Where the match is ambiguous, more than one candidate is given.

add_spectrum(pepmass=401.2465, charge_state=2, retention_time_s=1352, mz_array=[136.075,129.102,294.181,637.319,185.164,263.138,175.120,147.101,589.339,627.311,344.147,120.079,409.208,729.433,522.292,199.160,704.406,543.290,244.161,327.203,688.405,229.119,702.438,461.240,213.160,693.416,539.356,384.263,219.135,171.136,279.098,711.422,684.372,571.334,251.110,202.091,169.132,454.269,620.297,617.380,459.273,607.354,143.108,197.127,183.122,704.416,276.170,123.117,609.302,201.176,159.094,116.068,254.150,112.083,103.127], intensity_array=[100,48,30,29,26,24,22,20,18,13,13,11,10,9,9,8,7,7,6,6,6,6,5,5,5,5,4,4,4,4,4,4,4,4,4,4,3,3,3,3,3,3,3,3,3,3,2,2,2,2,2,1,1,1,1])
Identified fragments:
120.079 imm. F
185.164 a_2
213.160 b_2
263.138 y_2
461.240 y_4
539.356 b_5
589.339 y_5
688.405 y_6
Proposed sequence: LVKPTPF
Match probability: 60%
Other candidates: something unlisted [40%]
Neutral mass: 800.478 Da

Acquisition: For digestion, trypsin was used.